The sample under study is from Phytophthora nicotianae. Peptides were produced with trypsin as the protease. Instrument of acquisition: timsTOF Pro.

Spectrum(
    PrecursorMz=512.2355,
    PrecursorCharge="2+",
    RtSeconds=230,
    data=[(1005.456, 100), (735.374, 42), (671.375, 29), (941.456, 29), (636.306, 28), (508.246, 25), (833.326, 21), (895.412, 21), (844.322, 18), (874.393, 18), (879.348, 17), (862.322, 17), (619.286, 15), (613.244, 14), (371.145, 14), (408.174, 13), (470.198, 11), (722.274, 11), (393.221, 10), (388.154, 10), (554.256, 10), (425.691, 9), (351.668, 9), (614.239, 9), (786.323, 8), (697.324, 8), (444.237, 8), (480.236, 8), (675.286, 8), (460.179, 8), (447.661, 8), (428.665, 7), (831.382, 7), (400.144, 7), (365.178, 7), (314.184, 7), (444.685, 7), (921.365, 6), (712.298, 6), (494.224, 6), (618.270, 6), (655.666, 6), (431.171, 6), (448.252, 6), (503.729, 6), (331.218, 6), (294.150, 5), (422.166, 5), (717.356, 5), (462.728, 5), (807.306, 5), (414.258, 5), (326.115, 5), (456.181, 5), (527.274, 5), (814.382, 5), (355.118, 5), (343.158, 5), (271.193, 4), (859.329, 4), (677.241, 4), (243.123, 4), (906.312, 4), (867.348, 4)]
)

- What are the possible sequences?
  QC[Carbamidomethyl]VQDVM[Oxidation]K
Chance of being right: 99%
Competing matches: n/a

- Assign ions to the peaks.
  y2 (294.150) | b3-NH3 (371.145) | y3 (393.221) | parent-CH4SO²⁺ (480.236) | y4 (508.246) | b5-H2O (613.244) | y5 (636.306) | y6-CH4SO (671.375) | y6 (735.374) | y7 (895.412)